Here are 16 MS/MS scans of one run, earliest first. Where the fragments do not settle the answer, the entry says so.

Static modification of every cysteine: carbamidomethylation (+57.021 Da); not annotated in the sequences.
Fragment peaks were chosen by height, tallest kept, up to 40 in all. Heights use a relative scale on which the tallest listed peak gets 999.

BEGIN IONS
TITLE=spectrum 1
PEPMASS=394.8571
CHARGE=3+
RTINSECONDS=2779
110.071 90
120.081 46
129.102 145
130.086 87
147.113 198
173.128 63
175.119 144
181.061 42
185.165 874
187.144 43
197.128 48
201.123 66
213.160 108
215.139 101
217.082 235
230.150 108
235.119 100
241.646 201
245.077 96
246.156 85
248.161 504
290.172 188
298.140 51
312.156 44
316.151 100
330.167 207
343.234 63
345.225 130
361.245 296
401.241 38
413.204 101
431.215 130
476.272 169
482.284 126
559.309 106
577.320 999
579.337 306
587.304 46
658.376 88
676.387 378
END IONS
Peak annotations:
175.119,y1 +R
246.156,y2 +A
345.225,y3 +V
482.284,y4 +H
241.646,y4 2+
579.337,y5 +P
290.172,y5 2+
110.071,H immonium
Peptide matches:
1. MDELDPHVAR: confident, 99%
Formula: C49H79N15O17S
Calculated mass: 1181.5499 Da
Error: -0.4 ppm
Neutral mass: 1181.549 Da
Apparently also in the isolation window: LVTDLTK (2+, m/z 395.24): y1 147.113, b2 213.160, y2 248.161, y3 361.245, y4 476.272, y5 577.320, y6 676.387

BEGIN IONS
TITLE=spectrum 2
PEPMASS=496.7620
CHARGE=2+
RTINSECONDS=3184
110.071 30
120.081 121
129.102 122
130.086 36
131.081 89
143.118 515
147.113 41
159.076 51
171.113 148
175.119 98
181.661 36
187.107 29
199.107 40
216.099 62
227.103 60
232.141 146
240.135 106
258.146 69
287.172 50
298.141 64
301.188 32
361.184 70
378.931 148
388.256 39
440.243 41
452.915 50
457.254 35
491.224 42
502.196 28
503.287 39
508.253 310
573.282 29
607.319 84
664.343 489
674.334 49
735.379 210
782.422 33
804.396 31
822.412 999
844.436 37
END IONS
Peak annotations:
175.119,y1 +R
232.141,y2 +G
361.184,y3 +E
508.253,y4 +F
607.319,y5 +V
664.343,y6 +G
735.379,y7 +A
822.412,y8 +S
171.113,b2 +AV
258.146,b3 +S
491.224,y4-NH3
804.396,y8-H2O
240.135,b3-H2O
143.118,a2
131.081,int. SA-CO
159.076,int. SA
187.107,int. VS
216.099,int. SAG
120.081,F immonium
Peptide matches:
1. AVSAGVFEGR: confident, 99%
Formula: C43H69N13O14
Calculated mass: 991.5087 Da
Error: +0.8 ppm
Neutral mass: 991.509 Da

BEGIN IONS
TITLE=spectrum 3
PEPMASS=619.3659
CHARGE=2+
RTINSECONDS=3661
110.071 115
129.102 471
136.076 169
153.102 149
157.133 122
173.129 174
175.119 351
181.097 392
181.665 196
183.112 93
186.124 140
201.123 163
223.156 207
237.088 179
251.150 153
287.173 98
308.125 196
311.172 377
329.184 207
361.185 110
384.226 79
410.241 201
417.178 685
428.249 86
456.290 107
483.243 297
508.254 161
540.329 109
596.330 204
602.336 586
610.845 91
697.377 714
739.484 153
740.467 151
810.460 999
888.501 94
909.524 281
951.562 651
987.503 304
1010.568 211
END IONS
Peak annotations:
175.119,y1 +R
456.290,y4 +PLA
739.484,y7 +ALV
951.562,y9 +PD
540.329,y10 2+ +K
287.173,b3 +TGK
384.226,b4 +P
610.845,prec-NH3 2+
Peptide matches:
1. TGKPDALVPLAR: confident, 99%
Formula: C55H96N16O16
Calculated mass: 1236.7190 Da
Error: -1.4 ppm
Neutral mass: 1236.717 Da
Apparently also in the isolation window: AGVTVITLGNHR (2+, m/z 619.35): b4 329.184, b5 428.249, y4 483.243, y5 596.330, y6 697.377, y7 810.460, y8 909.524, y9 1010.568

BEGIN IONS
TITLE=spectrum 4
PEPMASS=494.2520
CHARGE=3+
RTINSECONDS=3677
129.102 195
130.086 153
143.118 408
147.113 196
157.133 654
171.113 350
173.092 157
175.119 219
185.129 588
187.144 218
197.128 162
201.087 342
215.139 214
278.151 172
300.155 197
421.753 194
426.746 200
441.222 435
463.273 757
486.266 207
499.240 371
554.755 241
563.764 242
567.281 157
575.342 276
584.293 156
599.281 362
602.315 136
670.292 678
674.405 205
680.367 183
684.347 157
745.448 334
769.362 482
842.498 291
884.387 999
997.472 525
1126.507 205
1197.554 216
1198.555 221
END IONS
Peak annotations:
175.119,y1 +R
441.222,y3 +HE
670.292,y5 +ND
769.362,y6 +V
884.387,y7 +D
997.472,y8 +L
499.240,y8 2+
1126.507,y9 +E
563.764,y9 2+
1197.554,y10 +A
599.281,y10 2+
185.129,b2 +IA
554.755,y9-H2O 2+
157.133,a2
143.118,int. AV-CO
171.113,int. AV
173.092,int. AE-CO
201.087,int. AE
300.155,int. VAE
1198.555,y10 M+1
Peptide matches:
1. IAVAELDVNDHER: confident, 99%
Formula: C62H101N19O23
Calculated mass: 1479.7318 Da
Error: +1.6 ppm
Neutral mass: 1479.734 Da

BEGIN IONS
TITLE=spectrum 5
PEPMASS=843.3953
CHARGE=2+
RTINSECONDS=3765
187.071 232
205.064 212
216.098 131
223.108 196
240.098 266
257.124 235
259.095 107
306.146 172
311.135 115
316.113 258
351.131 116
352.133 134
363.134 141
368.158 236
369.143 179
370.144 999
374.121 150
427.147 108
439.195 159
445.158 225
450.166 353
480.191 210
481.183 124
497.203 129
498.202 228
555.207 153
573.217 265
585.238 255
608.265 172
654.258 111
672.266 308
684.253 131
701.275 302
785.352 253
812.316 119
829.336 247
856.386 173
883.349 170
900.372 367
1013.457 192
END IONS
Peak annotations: no assignments
Peptide matches:
1. M[Oxidation]VQTGSSLSDLASAM[Oxidation]R: possible, 60%
2. something unlisted: possible, 40%
Neutral mass: 1684.776 Da

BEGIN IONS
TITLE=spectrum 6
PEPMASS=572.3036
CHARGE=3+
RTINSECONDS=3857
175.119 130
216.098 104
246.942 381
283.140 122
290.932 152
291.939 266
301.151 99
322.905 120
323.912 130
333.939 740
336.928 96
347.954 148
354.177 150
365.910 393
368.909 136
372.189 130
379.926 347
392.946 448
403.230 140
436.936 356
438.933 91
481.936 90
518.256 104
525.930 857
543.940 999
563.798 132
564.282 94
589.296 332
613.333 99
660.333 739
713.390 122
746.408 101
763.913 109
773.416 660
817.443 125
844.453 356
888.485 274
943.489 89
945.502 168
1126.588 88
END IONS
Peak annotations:
175.119,y1 +R
746.408,y6
817.443,y7 +A
888.485,y8 +A
1126.588,y10 +TH
563.798,y10 2+
613.333,y11 2+ +V
713.390,y13 2+ +TV
763.913,y14 2+ +T
Peptide matches:
1. TSTTVVTHAATIDELR: probable, 90%
Formula: C72H123N21O27
Calculated mass: 1713.8897 Da
Error: -0.4 ppm
Neutral mass: 1713.889 Da
Apparently also in the isolation window: AGATALAADLDR (2+, m/z 572.80): b4 301.151, b5 372.189, y3 403.230, y4 518.256, y5 589.296, y6 660.333, y7 773.416, y8 844.453, y9 945.502

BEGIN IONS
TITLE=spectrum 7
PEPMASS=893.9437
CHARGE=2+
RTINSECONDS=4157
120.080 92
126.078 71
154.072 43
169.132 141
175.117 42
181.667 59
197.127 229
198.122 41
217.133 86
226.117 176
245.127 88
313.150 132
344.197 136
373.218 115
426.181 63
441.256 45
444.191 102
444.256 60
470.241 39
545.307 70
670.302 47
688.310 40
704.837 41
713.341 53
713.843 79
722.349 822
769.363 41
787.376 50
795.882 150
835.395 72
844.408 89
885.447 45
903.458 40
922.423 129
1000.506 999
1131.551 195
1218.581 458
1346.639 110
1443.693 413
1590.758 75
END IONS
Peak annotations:
175.117,y1 +R
373.218,y3 +PT
444.256,y4 +A
545.307,y5 +T
903.458,y8 +TQE
1000.506,y9 +P
1131.551,y10 +M
1218.581,y11 +S
1346.639,y12 +Q
1443.693,y13 +P
722.349,y13 2+
1590.758,y14 +F
795.882,y14 2+
844.408,y15 2+ +P
197.127,b2 +VP
344.197,b3 +F
441.256,b4 +P
787.376,b7 +QSM
713.341,y13-H2O 2+
713.843,y13-NH3 2+
835.395,y15-H2O 2+
769.363,b7-H2O
169.132,a2
198.122,int. PQ-CO
217.133,int. PF-CO
226.117,int. PQ
245.127,int. PF
313.150,int. PQS
444.191,int. PQSM
470.241,int. PFPQ
688.310,int. PFPQSM
120.080,F immonium
Peptide matches:
1. VPFPQSMPTQETAPTR: confident, 99%
Formula: C78H123N21O25S
Calculated mass: 1785.8720 Da
Error: +0.5 ppm
Neutral mass: 1785.873 Da

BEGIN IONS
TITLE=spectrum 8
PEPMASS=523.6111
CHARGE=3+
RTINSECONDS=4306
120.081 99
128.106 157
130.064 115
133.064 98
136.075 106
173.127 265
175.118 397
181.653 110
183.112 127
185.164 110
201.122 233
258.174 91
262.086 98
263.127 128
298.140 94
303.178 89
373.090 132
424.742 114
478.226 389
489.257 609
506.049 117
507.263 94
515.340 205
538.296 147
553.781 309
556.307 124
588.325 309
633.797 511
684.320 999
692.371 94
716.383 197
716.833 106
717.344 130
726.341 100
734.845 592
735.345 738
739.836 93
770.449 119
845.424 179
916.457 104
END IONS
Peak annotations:
175.118,y1 +R
303.178,y2 +Q
489.257,y3 +W
588.325,y4 +V
716.383,y5 +Q
845.424,y6 +E
916.457,y7 +A
507.263,y8 2+ +P
556.307,b6
298.140,b3-NH3
538.296,b6-H2O
Peptide matches:
1. QSVVAAPAEQVWQR: confident, 99%
Formula: C69H109N21O21
Calculated mass: 1567.8107 Da
Error: +0.5 ppm
Neutral mass: 1567.811 Da

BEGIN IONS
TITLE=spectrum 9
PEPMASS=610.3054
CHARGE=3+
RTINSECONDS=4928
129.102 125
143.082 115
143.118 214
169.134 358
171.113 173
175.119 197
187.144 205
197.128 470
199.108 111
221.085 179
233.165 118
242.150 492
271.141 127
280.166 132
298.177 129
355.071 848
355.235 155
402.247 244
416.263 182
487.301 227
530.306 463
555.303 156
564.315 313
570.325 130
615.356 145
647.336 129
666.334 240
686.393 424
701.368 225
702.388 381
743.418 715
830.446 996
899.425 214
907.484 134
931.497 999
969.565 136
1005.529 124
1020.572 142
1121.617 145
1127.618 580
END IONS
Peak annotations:
175.119,y1 +R
416.263,y4 +GIA
487.301,y5 +A
615.356,y6 +Q
702.388,y7 +S
899.425,b8
233.165,a2
Peptide matches:
1. FIISHEGDPMSQAGIAR: probable, 90%
Formula: C79H125N23O25S
Calculated mass: 1827.8938 Da
Error: +0.3 ppm
Neutral mass: 1827.894 Da
Apparently also in the isolation window: AAVLASGMPVTSGGVQLNR (3+, m/z 610.00): b2 143.082, b3 242.150, b4 355.235, y3 402.247, y4 530.306, b7 570.325, y6 686.393, b8 701.368, y7 743.418, y8 830.446, y9 931.497, y11 1127.618

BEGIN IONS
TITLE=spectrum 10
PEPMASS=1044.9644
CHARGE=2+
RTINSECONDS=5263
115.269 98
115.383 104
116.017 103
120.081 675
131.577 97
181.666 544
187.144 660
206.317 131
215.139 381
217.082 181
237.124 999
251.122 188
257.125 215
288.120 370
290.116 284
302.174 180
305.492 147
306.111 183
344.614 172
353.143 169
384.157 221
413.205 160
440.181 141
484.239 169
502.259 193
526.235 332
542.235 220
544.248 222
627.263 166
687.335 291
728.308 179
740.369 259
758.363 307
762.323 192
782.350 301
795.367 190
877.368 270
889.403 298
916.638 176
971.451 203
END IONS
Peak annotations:
237.124,y2 +FA
526.235,y5 +TGM
215.139,b2 +TI
302.174,b3 +S
502.259,b5 +EA
687.335,b7 +GQ
758.363,b8 +A
413.205,b4-H2O
484.239,b5-H2O
740.369,b8-H2O
187.144,a2
217.082,int. SE
257.125,int. AGQ
288.120,int. SEA
290.116,int. AM[Oxidation]A
306.111,int. M[Oxidation]AS
120.081,F immonium
Peptide matches:
1. TISEAGQAM[Oxidation]ASTEGNVTGMFA: possible, 50%
2. TISEAGQAMASTEGNVTGM[Oxidation]FA: possible, 40%
The peaks do not settle the modification site.
Neutral mass: 2087.914 Da

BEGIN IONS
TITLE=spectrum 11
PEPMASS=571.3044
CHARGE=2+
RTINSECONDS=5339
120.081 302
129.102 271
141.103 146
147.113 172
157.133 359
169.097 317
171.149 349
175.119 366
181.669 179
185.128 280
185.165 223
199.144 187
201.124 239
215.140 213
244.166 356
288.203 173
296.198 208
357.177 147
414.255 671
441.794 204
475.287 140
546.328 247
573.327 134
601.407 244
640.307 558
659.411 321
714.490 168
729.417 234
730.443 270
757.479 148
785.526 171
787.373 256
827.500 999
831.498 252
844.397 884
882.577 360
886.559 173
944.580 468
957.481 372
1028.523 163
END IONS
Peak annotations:
175.119,y1 +R
640.307,y6
787.373,y7 +F
844.397,y8 +G
957.481,y9 +L
1028.523,y10 +A
185.128,b2 +LA
157.133,a2
120.081,F immonium
Peptide matches:
1. LALGFGSSSFR: confident, 99%
Formula: C52H80N14O15
Calculated mass: 1140.5928 Da
Error: +1.3 ppm
Neutral mass: 1140.594 Da

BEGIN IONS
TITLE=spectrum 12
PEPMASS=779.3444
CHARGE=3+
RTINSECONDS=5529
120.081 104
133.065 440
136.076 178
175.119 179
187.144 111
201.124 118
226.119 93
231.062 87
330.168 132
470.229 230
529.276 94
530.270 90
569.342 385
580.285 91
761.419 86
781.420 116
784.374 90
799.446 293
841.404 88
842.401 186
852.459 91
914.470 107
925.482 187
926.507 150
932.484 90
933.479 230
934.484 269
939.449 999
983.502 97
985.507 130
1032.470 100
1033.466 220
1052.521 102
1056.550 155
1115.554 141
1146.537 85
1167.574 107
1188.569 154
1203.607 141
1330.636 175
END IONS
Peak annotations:
175.119,y1 +R
842.401,y7
939.449,y8 +P
470.229,y8 2+
1052.521,y9 +I
1167.574,y10 +D
1330.636,y11 +Y
231.062,b2 +DD
226.119,int. PGA
330.168,int. LSE
136.076,Y immonium
Peptide matches:
1. DDLSESMEVYDIPGACEHLR: probable, 90%
Formula: C97H150N26O37S2
Calculated mass: 2335.0097 Da
Error: +0.7 ppm
Neutral mass: 2335.011 Da

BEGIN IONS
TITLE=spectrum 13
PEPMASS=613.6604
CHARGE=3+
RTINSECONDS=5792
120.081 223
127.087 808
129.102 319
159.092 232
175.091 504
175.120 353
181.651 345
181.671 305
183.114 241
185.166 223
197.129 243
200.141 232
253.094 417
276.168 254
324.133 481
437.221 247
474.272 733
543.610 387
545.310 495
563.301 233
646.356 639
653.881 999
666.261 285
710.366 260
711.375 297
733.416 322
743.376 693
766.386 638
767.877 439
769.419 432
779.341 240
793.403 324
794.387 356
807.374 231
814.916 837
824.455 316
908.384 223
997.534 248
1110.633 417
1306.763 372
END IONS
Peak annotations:
769.419,y7
997.534,y9 +LD
1110.633,y10 +L
653.881,y12 2+ +PV
129.102,y1-H2O
200.141,y2-H2O
175.091,a2
Peptide matches:
1. AMTASAPVLLDHLSDVAK: possible, 60%
2. something unlisted: possible, 40%
Neutral mass: 1837.959 Da

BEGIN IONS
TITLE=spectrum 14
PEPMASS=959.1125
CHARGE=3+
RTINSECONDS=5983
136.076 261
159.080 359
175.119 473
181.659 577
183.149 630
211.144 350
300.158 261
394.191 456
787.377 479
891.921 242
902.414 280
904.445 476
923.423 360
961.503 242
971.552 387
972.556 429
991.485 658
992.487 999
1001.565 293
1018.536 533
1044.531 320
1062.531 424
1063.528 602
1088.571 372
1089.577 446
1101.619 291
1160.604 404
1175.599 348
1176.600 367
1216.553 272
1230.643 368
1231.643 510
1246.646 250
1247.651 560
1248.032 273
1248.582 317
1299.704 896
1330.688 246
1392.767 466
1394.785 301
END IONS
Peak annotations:
175.119,y1 +R
787.377,y6
394.191,y6 2+
902.414,y7 +D
923.423,y16 2+
1248.032,y22 2+
Peptide matches:
1. AVPLGGFCDIAGM[Oxidation]TPVEELDPDERDR: possible, 60%
2. something unlisted: possible, 40%
Neutral mass: 2874.316 Da

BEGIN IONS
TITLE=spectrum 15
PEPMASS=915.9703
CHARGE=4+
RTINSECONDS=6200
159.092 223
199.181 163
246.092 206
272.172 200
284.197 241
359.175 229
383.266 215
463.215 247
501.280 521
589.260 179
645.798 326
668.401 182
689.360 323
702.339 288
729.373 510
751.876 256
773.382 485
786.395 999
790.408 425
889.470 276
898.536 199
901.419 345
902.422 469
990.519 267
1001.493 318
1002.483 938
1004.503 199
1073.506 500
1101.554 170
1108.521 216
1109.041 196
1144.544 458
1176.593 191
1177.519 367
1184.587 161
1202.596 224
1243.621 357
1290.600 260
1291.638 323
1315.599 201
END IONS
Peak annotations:
689.360,y7
790.408,y8 +T
889.470,y9 +V
990.519,y10 +T
1176.593,y11 +W
1101.554,y21 2+
1291.638,b12
773.382,y8-NH3
159.092,W immonium
Peptide matches:
1. LPDQGRPLEVGEPANLTVVDPDATWTVTGADLASR: possible, 60%
2. something unlisted: possible, 40%
Neutral mass: 3659.852 Da
Apparently also in the isolation window: NM[Oxidation]ITGAAQMDGAILVVAATDGPMPQTR (3+, m/z 915.78): y4 501.280, y6 729.373, y7 786.395, y8 901.419, y10 1073.506, y11 1144.544

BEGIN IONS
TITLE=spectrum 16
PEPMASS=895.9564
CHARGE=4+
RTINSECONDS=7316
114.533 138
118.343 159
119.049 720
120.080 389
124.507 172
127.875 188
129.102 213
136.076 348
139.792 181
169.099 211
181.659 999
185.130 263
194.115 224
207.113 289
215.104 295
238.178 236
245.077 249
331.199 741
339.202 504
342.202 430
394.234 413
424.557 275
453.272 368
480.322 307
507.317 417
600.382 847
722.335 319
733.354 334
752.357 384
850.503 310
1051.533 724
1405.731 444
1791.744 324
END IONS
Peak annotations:
331.199,y3 +PSK
752.357,y6 +EEY
1051.533,y9 +SLV
1405.731,y13
342.202,b3 +LLD
850.503,b9
129.102,y1-H2O
339.202,int. APGI
120.080,F immonium
136.076,Y immonium
Peptide matches:
1. LLDVAPGIAIVDEAYGEFSSQPSAVSLVEEYPSK: possible, 60%
2. something unlisted: possible, 40%
Neutral mass: 3579.796 Da

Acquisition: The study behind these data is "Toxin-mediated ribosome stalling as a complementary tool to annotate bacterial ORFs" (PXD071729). The biological material was derived from Mycobacterium tuberculosis H37Rv. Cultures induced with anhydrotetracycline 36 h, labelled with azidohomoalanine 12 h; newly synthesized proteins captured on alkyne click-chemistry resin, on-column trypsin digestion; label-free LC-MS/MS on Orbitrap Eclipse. The proteins underwent trypsin digestion. Tandem mass spectra were obtained on Orbitrap Eclipse.